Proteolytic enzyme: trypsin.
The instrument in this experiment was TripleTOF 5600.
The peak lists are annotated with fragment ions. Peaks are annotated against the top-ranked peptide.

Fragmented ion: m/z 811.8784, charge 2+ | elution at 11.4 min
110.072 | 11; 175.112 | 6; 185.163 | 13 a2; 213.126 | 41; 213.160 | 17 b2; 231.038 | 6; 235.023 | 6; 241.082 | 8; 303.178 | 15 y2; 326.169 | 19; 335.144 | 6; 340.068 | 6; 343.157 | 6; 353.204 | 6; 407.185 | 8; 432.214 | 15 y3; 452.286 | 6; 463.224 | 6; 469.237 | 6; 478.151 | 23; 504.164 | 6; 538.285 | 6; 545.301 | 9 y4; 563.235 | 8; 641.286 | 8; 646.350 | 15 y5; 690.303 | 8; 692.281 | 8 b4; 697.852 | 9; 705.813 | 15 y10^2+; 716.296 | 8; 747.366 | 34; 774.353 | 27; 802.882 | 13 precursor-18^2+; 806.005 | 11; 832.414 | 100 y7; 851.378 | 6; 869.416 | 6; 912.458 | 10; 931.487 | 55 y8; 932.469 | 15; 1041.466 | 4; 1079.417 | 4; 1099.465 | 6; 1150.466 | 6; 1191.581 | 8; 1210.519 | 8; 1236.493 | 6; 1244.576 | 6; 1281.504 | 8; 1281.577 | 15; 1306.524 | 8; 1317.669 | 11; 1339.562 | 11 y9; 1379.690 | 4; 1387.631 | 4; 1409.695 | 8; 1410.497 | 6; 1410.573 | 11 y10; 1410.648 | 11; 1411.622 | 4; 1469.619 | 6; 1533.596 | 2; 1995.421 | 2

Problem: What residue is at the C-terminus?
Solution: It is arginine (R).

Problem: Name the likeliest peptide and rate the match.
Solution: VIAC[+305.0682]VGETLEQR
Posterior probability: 0.90

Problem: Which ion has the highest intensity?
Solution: That peak, m/z 832.414, is y7: the last 7 residues (GETLEQR), charge 1+.

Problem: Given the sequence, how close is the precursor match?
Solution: m/z calculated: 811.8793. Resulting error: -1.1 ppm.

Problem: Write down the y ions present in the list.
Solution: y2, y3, y4, y5, y7, y8, y9 and y10.

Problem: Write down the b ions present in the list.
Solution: b2 and b4.